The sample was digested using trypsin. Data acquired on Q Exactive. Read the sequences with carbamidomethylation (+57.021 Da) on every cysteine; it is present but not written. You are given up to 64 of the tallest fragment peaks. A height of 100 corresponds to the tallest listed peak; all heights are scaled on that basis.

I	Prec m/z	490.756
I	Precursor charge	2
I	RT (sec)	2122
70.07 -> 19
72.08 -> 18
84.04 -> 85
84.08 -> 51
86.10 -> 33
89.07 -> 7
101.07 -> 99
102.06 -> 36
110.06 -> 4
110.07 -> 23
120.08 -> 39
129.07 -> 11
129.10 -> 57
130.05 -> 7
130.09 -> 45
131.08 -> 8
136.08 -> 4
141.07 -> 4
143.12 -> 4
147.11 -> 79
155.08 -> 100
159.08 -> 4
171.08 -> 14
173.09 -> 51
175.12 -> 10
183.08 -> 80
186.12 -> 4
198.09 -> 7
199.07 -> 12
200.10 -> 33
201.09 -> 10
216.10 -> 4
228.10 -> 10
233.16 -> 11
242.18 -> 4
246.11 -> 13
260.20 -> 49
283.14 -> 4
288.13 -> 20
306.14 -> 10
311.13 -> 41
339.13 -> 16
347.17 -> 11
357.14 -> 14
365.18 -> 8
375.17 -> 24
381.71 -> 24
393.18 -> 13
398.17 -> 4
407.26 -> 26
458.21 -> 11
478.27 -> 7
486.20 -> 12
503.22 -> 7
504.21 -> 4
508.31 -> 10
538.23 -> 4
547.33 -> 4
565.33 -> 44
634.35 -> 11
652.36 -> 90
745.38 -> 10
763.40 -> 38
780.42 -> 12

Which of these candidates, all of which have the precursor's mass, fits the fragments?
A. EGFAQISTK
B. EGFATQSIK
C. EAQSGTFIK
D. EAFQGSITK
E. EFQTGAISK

Result: C, EAQSGTFIK. Counting the matched b and y ions gives 1 for A, 2 for B, 8 for C, 3 for D and 1 for E.

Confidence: secure
Peak annotations: [(101.07, "Q immonium"), (652.36, "y6"), (84.04, "E-H2O immonium"), (183.08, "b2-H2O"), (147.11, "y1"), (129.10, "y1-H2O"), (84.08, "K-NH3 immonium"), (173.09, "a2"), (260.20, "y2"), (130.09, "y1-NH3"), (565.33, "y5"), (311.13, "b3-H2O"), (120.08, "F immonium"), (763.40, "y7-NH3"), (102.06, "a1"), (86.10, "L/I immonium"), (200.10, "int. AQ"), (407.26, "y3"), (381.71, "y7-H2O++"), (288.13, "int. GTF-H2O"), (246.11, "int. SGT"), (393.18, "int. SGTF"), (780.42, "y7"), (634.35, "y6-H2O"), (228.10, "int. SGT-H2O"), (201.09, "b2"), (306.14, "int. GTF"), (508.31, "y4"), (131.08, "int. GT-CO"), (198.09, "int. QS-H2O"), (547.33, "y5-H2O"), (216.10, "int. QS"), (242.18, "y2-H2O"), (159.08, "int. GT"), (141.07, "int. GT-H2O"), (398.17, "b4-H2O")]